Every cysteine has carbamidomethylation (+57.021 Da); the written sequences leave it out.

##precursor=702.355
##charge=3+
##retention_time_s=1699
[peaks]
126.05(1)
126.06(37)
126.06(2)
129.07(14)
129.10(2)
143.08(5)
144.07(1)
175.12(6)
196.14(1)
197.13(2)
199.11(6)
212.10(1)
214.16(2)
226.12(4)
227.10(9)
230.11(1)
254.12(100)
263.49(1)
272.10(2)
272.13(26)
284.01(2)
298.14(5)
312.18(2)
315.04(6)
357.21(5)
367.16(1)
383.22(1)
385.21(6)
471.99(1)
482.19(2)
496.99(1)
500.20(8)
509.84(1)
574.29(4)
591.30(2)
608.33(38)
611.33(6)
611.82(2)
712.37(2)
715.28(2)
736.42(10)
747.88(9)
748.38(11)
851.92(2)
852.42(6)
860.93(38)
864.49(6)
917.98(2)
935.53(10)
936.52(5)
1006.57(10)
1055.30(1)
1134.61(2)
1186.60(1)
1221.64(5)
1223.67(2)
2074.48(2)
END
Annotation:
- y1, 175.12
- y2, 312.18
- y3, 383.22
- y5, 608.33
- y6, 736.42
- y7, 864.49
- y8, 935.53
- y9, 1006.57
- y10, 1134.61
- y11, 1221.64
- y11 2+, 611.33
- y13 2+, 712.37
- y14 2+, 747.88
- y16 2+, 860.93
- y16 3+, 574.29
- b1, 144.07
- b2, 272.13
- b3, 385.21
- y5-NH3, 591.30
- y16-H2O 2+, 851.92
- y16-NH3 2+, 852.42
- b2-H2O, 254.12
- a3, 357.21
- int(AA), 143.08
- int(PE-CO), 199.11
- int(PQ), 226.12
- int(PE), 227.10
- int(PEA), 298.14
- int(PEASD), 500.20
- y14 2+ iso1, 748.38
Possible peptides:
1. (ac)-TQIPEASDSQAAQKPQAHR [99%]
Modifications: acetylation on the N-terminus
Elemental formula: C87H141N29O32
Calculated mass: 2104.0297 Da
Share of listed intensity explained: 78%
Backbone bonds with an ion: 15 of 18
Protein match: Putative uncharacterized protein ZNF436-AS1 (ZNF436-AS1, Q8NC38)
Residues: 93-111
Protein's organism: Homo sapiens
Neutral mass: 2104.043 Da

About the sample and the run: The sample material stems from Homo sapiens. The proteins were cleaved with trypsin. MS/MS fragmentation: HCD.